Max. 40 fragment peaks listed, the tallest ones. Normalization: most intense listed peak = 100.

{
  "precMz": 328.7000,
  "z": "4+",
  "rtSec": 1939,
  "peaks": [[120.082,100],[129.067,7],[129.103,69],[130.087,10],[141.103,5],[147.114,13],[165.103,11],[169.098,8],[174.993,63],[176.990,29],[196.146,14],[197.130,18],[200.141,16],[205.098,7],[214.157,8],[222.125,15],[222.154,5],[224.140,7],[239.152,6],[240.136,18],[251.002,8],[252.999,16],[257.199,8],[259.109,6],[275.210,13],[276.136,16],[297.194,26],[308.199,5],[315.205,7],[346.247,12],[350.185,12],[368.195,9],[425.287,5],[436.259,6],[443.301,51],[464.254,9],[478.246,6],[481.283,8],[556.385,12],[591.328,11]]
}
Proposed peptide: [Gln->pyro-Glu]-QKQLFQLPAKK - 90%
Mods: cyclisation to pyroglutamate on the N-terminus
Theoretical neutral mass: 1310.7711 Da
Mass error: -0.1 ppm
Matched intensity: 65%
Taxon: Homo sapiens
Observed mass: 1310.771 Da
Order not fixed by the main ion series: Q1-K2, F5-Q6
Ion assignments: 120.082 [F immonium], 129.103 [y1-H2O], 130.087 [y1-NH3], 141.103 [internal PA-CO], 147.114 [y1], 169.098 [internal PA], 200.141 [internal AK], 222.125 [b2-H2O], 222.154 [y4²⁺], 240.136 [b2], 257.199 [y2-H2O], 275.210 [y2], 276.136 [internal FQ], 297.194 [internal PAK], 346.247 [y3], 350.185 [b3-H2O], 368.195 [b3], 425.287 [y4-H2O], 443.301 [y4], 464.254 [b4-NH3], 481.283 [b4], 556.385 [y5]

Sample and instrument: Taxonomy: Homo sapiens. Cleavage enzyme: trypsin. Fragmentation by HCD.